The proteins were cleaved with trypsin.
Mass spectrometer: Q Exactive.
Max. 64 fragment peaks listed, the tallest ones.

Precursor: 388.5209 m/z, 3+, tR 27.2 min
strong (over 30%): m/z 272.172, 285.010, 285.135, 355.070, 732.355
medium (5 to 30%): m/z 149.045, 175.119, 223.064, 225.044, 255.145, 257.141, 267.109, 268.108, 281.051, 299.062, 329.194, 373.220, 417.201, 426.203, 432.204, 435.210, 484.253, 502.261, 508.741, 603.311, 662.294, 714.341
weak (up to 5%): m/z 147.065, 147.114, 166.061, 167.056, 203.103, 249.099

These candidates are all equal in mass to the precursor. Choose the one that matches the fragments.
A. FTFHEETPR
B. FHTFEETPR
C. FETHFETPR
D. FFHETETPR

D.

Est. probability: 99%
Fragment annotation: y1 175.119, y2 272.172, y3 373.220, y4 502.261, y5 603.311, y6 732.355, y7^2 435.210, y8^2 508.741, b3 432.204, b5 662.294, y2-NH3 255.145, y4-H2O 484.253, y6-H2O 714.341, y7-H2O^2 426.203, HE-H2O internal 249.099, FH-CO internal 257.141, HE internal 267.109, FH internal 285.135